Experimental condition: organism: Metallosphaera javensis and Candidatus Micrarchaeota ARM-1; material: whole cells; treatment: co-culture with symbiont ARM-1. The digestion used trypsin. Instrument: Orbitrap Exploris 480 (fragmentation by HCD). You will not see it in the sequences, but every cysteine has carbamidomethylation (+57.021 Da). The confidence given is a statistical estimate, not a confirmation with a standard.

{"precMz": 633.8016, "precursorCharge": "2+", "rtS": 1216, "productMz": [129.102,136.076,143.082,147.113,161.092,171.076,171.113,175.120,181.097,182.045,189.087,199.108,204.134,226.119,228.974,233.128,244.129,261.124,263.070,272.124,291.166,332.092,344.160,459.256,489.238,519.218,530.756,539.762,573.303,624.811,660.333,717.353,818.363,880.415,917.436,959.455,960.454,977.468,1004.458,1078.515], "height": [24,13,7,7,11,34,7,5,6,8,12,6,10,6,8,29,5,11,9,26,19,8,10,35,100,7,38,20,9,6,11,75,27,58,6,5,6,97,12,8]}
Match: TSTPYGSNPASGK
Reliability: 0.99
Calculated mass: 1265.5888 Da
Precursor mass error: -0.1 ppm
Share of listed intensity explained: 86%
Bond coverage: 10 of 12
Neutral mass: 1265.589 Da
Order not shown by the fragments: T1-S2, P9-A10
Fragment matches: 489.238 is y10++, 977.468 is y10, 717.353 is y8, 880.415 is y9, 530.756 is y11-H2O++, 459.256 is y5, 171.076 is b2-H2O, 233.128 is internal PY-CO, 272.124 is b3-H2O, 129.102 is y1-H2O, 539.762 is y11++, 291.166 is y3, 136.076 is imm. Y, 189.087 is b2, 261.124 is internal PY, 660.333 is y7, 161.092 is a2, 204.134 is y2, 573.303 is y6, 1078.515 is y11, 171.113 is internal TP-CO, 147.113 is y1, 519.218 is internal PYGSN, 199.108 is internal TP, 960.454 is y10-H2O M+1, 181.097 is internal TP-H2O, 959.455 is y10-H2O